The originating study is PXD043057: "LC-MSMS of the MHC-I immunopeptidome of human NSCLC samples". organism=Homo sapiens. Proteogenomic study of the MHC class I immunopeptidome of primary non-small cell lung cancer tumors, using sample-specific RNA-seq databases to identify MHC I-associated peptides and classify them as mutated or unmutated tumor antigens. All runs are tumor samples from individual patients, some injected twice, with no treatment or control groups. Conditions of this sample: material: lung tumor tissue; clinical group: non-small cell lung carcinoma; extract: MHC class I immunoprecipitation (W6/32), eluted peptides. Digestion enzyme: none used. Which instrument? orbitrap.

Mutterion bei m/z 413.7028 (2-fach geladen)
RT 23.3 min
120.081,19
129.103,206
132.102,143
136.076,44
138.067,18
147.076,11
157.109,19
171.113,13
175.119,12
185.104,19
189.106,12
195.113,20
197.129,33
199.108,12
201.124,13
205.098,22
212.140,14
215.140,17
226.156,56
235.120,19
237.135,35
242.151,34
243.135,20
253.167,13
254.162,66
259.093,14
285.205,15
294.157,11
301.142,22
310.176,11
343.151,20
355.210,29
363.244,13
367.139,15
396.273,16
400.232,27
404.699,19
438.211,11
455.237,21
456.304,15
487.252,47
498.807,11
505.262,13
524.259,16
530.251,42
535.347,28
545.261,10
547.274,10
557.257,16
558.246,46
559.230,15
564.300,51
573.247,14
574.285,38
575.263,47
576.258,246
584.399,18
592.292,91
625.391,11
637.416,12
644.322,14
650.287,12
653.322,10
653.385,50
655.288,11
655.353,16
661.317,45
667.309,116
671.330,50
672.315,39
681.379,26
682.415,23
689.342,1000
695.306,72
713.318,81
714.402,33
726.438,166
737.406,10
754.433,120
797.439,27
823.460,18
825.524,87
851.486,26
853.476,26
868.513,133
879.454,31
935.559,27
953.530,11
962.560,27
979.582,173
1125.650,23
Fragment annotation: 132.102 = y1, 235.120 = b2, 404.699 = p-H2O++, 455.237 = PRGGS internal, 487.252 = b5-H2O, 505.262 = b5, 558.246 = PRGGSC internal, 564.300 = a6, 574.285 = b6-H2O, 592.292 = b6, 667.309 = a7, 671.330 = y7-H2O, 672.315 = y7-NH3, 689.342 = y7, 695.306 = b7
Proposed peptide: HPRGGSCL
Confidence: firm
Modified residues: none
Formula: C33H55N13O10S
Calculated mass: 825.3916 Da
Intensity explained: 40%
Bond coverage: 5 of 7
Observed mass: 825.391 Da
Order taken from the database: R3-G5